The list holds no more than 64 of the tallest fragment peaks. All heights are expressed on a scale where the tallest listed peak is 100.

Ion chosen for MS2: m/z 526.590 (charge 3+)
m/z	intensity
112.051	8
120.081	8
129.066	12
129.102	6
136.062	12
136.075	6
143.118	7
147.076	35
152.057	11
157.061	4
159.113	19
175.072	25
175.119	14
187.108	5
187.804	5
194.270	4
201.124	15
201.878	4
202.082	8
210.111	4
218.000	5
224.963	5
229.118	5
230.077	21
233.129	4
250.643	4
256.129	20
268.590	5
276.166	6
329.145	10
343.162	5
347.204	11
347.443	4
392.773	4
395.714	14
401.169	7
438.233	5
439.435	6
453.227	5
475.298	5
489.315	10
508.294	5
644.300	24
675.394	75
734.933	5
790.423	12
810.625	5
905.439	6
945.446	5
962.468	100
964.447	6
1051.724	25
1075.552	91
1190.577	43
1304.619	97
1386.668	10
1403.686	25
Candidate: SSVNDIGDDWK[Methyl]ATR - fairly confident
Chemical formula: C66H104N20O25; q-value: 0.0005; Protein: Avidin (AVD, P02701); Residues: 125-138; Order not fixed by the main ion series: none
Ion assignments: y8 962.468; y11 1304.619; y9 1075.552; y5 675.394; y10 1190.577; a2 147.076; b2 175.072; y12 1403.686; y11-NH3 2+ 644.300; int(ND) 230.077; b3-H2O 256.129; int(SV-CO) 159.113; int(DI-CO) 201.124; y6 2+ 395.714; y1 175.119; y6 790.423; y3 347.204; int(VND) 329.145; y12-NH3 1386.668; y4 489.315; int(ND-CO) 202.082; int(DIGD) 401.169; y7 905.439; y2 276.166; int(SV) 187.108; int(DI) 229.118; int(NDI) 343.162; y8-NH3 945.446; y7 2+ 453.227; b2-H2O 157.061

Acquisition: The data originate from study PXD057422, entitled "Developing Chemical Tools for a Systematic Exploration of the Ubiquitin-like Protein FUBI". The sample derives from Homo sapiens. Sample conditions: strain: HEK293T; material: cell lysate pulldown; extract: neutravidin affinity pulldown. The digest was prepared with trypsin. Measured on Orbitrap Exploris 480. Multiply charged fragments may be listed at their singly charged m/z, since the data were charge-deconvoluted.